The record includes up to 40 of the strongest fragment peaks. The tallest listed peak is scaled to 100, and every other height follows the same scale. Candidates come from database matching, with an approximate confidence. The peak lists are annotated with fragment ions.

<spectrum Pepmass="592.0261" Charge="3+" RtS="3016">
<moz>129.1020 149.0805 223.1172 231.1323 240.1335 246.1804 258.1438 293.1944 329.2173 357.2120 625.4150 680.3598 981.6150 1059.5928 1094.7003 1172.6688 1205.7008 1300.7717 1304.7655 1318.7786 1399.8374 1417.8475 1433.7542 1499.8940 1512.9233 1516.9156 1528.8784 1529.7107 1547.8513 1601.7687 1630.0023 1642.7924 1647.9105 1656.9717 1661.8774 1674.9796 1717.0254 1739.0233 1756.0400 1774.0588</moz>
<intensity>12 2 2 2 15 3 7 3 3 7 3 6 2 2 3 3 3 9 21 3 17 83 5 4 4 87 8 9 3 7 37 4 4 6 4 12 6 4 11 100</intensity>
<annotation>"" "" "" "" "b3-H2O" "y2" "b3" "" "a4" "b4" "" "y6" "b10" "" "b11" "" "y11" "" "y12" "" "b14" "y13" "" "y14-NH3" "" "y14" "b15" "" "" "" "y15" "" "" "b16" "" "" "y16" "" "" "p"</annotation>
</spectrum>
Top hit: GSLVIVRAGKISFAEKV
Reliability: 0.99
Formula: C81H140N22O22
Calculated monoisotopic mass: 1773.0513 Da
Precursor mass error: +2.9 ppm
Share of listed intensity explained: 79%
Bond coverage: 11 of 16
Protein: Transferrin receptor protein 1 (TFRC, A0AAA9U1C1)
Position in protein: 298-314
Precursor neutral mass: 1773.056 Da

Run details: Sample origin: Bos taurus. Digestion: none; peptides measured without protease treatment.